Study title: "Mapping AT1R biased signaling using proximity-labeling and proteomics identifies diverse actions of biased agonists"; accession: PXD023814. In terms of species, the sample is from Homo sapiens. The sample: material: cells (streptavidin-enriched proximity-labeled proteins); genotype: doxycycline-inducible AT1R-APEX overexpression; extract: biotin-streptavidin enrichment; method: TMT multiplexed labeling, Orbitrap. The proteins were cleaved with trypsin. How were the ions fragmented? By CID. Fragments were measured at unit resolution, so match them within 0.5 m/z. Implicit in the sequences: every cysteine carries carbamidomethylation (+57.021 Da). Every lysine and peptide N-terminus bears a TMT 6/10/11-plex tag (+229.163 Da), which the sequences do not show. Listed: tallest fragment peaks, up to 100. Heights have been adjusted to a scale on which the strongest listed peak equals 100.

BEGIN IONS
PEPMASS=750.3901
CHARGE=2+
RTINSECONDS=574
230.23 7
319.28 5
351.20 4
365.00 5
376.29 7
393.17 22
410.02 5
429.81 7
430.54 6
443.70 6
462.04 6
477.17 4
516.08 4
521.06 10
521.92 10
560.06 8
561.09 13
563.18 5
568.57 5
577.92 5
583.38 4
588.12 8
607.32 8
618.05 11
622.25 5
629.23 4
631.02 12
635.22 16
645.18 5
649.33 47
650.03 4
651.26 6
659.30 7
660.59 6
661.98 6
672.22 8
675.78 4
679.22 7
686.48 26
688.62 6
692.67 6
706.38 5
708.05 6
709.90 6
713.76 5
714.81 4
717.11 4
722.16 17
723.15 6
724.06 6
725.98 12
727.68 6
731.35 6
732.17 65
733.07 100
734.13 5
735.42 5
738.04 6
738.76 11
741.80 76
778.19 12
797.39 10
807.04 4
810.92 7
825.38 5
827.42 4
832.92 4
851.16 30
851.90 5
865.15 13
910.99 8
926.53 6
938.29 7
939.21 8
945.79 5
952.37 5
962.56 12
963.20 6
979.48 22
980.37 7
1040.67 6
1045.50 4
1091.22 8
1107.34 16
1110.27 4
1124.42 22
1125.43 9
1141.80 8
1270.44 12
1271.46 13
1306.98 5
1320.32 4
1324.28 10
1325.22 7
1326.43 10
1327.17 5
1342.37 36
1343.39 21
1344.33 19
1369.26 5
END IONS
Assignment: YQNSESGEK [secure]
Modifications: only the fixed ones
Precursor mass error: -0.9 ppm
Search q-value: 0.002
Protein match: Y-box-binding protein 1 (YBX1, P67809)
Location: 162-170
Organism: Homo sapiens
Precursor neutral mass: 1498.766 Da
Specificity: one end was not made by the enzyme
Order not fixed by the main ion series: G7-E8
Fragment assignments: 365.00 is a1; 376.29 is y1; 393.17 is b1; 521.06 is b2; 607.32 is a3; 618.05 is b3-NH3; 635.22 is b3; 649.33 is y4; 722.16 is b4; 723.15 is b4 13C; 778.19 is y5; 851.16 is b5; 865.15 is y6; 938.29 is b6; 979.48 is y7; 980.37 is y7 13C; 1107.34 is y8 or b8-NH3; 1124.42 is b8; 1125.43 is b8 13C